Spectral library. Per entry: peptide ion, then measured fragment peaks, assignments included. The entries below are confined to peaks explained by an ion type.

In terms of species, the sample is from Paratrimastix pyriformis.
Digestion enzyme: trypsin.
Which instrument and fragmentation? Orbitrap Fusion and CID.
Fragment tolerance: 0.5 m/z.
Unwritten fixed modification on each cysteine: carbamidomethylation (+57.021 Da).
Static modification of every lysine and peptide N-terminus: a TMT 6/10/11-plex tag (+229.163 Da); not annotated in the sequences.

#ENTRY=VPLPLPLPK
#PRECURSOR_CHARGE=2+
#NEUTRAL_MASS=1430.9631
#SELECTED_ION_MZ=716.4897
m/e|int|annotation
1104.61|0.120|y8 M+1
1103.78|1.000|y8
1006.68|0.025|y7
959.68|0.166|b7
931.68|0.053|a7
893.55|0.380|y6
750.61|0.014|b5 M+1
749.44|0.172|b5
721.49|0.031|a5
683.40|0.491|y4
552.33|0.122|y8^2
540.19|0.018|b3 M+1
539.32|0.221|b3
511.33|0.059|a3
474.11|0.028|y2 M+1
473.28|0.437|y2
447.32|0.078|y6^2
426.24|0.024|b2
376.29|0.040|y1
342.26|0.048|y4^2
329.32|0.508|b1
301.24|0.167|a1
Estimated confidence: 99%

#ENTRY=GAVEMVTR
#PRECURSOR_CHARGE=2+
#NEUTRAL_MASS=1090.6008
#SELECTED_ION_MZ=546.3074
m/e|int|annotation
917.48|0.383|b7
899.61|0.077|b7-18
816.31|0.386|b6
805.32|0.092|y7
734.47|0.096|y6
717.42|0.556|b5
635.22|0.095|y5
586.34|0.876|b4
537.53|1.000|precursor-18^2
507.39|0.099|y4 M+1
506.23|0.589|y4
489.18|0.089|y4-17
457.23|0.281|b3
429.27|0.092|a3
358.25|0.134|b2
287.24|0.082|b1
259.13|0.126|y2-17 or a1
175.14|0.188|y1
Estimated confidence: 99%

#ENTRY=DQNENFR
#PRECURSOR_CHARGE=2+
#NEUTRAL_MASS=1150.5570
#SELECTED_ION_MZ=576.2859
m/e|int|annotation
977.70|0.334|b6
959.42|0.028|b6-18
949.49|0.103|a6
830.48|0.578|b5
813.35|0.062|b5-17
807.34|0.610|y6
790.34|0.118|y6-17
789.30|0.103|y6-18
716.37|0.770|b4
688.28|0.132|a4
679.27|0.101|y5
662.28|0.060|y5-17
588.21|0.027|b3 M+1
587.26|0.187|b3
567.53|1.000|precursor-18^2
565.22|0.059|y4
473.24|0.161|b2
445.27|0.043|a2
437.39|0.027|y3 M+1
436.27|0.568|y3
419.26|0.109|y3-17
345.26|0.615|b1
322.29|0.077|y2
305.21|0.091|y2-17
175.20|0.095|y1
Estimated confidence: 99%

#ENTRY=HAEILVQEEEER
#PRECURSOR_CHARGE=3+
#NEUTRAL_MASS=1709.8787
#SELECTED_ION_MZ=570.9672
m/e|int|annotation
1031.40|0.039|y8
919.41|0.051|y7 M+1
918.37|0.225|y7
900.32|0.022|y7-18
893.60|0.039|b6 M+1
892.46|0.183|b6
819.29|0.636|y6
801.26|0.095|y6-18
793.57|0.439|b5
704.36|0.124|b10^2
692.34|0.056|y5 M+1
691.25|0.436|y5
681.33|0.059|b4 M+1
680.29|0.298|b4
639.88|0.135|b9^2
563.10|0.048|y4 M+1
562.17|0.258|y4
550.30|0.020|b3-18 M+1
549.29|0.074|b3-18
544.12|0.032|y4-18
539.30|0.105|a3
516.31|0.139|y8^2
510.81|0.466|b7^2
459.64|0.203|y7^2
446.77|0.641|b6^2
438.20|0.058|b2
432.99|0.157|y3
410.18|0.161|a2 or y6^2
401.27|0.125|y6-18^2
397.20|1.000|b5^2
367.20|0.029|b1
340.76|0.423|b4^2
304.24|0.060|y2
284.20|0.050|b3^2
175.05|0.025|y1
Estimated confidence: 99%

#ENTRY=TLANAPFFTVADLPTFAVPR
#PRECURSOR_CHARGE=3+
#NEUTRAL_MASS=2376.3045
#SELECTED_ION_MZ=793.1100
m/e|int|annotation
1590.97|0.073|b13
1477.79|0.036|b12
1192.79|0.030|b9
1175.76|0.038|b9-17
1092.68|0.067|b8 M+1
1091.66|0.102|b8
1087.79|0.216|y10 M+1
1086.60|0.286|y10
1054.03|1.000|b18^2
1016.74|0.151|y9 M+1
1015.62|0.213|y9
968.66|0.036|b16^2
959.78|0.196|b16-18^2
945.55|0.055|b7 M+1
944.56|0.102|b7
901.67|0.052|y8 M+1
900.58|0.082|y8
739.62|0.129|b12^2
701.43|0.104|b5 M+1
700.32|0.256|b5
682.10|0.420|b11^2
646.59|0.294|b10^2
629.33|0.030|b4
596.99|0.242|b9^2
515.28|0.035|b3
442.34|0.062|y4
371.28|0.179|y3
272.21|0.275|y2
Estimated confidence: 99%

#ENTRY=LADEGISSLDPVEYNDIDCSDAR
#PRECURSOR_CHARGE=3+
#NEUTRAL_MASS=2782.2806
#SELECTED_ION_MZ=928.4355
m/e|int|annotation
1553.64|0.313|y13
1357.62|0.205|y11
1231.73|0.661|b10 M+1
1230.79|1.000|b10
1228.44|0.406|y10
1116.52|0.238|b9 M+1
1115.63|0.381|b9
1065.42|0.182|y9
1031.23|0.515|b17^2
965.64|0.161|b16-18^2
951.42|0.177|y8
917.44|0.306|b15^2
897.48|0.190|b7-18
891.45|0.167|y15^2
859.97|0.511|b14^2
835.09|0.551|y14^2
829.28|0.179|b6 M+1
828.32|0.421|b6
777.34|0.860|y13^2
723.20|0.637|y6
715.18|0.262|b5
713.96|0.196|b12^2
608.03|0.179|y5
Estimated confidence: 99%